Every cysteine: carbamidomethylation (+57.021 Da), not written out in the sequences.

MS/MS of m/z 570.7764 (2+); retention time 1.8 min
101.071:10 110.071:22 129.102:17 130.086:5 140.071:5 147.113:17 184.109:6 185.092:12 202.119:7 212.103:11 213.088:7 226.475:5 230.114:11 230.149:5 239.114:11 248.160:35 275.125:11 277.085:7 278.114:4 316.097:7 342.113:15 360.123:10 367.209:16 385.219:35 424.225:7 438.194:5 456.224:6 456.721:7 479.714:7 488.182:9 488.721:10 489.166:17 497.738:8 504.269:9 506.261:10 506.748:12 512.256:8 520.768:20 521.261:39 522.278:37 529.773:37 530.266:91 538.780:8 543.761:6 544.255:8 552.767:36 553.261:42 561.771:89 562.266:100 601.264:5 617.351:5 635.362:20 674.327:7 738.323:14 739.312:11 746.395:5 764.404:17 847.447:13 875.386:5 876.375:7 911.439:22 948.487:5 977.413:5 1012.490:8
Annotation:
147.113,y1
248.160,y2
385.219,y3
522.278,y4
635.362,y5
764.404,y6
911.439,y7
456.224,y7^2
1012.490,y8
506.748,y8^2
230.114,b2
129.102,y1-H2O
130.086,y1-NH3
230.149,y2-H2O
367.209,y3-H2O
504.269,y4-H2O
617.351,y5-H2O
746.395,y6-H2O
847.447,y7-CH4SO
424.225,y7-CH4SO^2
948.487,y8-CH4SO
497.738,y8-H2O^2
212.103,b2-H2O
213.088,b2-NH3
360.123,b3-NH3
488.182,b4-H2O
489.166,b4-NH3
601.264,b5-H2O
738.323,b6-H2O
739.312,b6-NH3
875.386,b7-H2O
876.375,b7-NH3
438.194,b7-H2O^2
977.413,b8-NH3
488.721,b8-H2O^2
101.071,a1
202.119,a2
538.780,precursor-CH4SO^2
561.771,precursor-H2O^2
562.266,precursor-NH3^2
239.114,int HT
275.125,int HH
277.085,int M(ox)E
110.071,immonium H
456.721,y7^2 13C
Sequences that fit:
- QTM(ox)EIHHTK [secure]
Molecular formula: C47H77N15O16S
Calculated mass: 1139.5393 Da
Precursor mass error: -1.0 ppm
Intensity explained: 66%
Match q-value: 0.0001

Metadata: The digesting enzyme was trypsin. The fragmentation method was HCD, and the measurements were made on Orbitrap Exploris 480.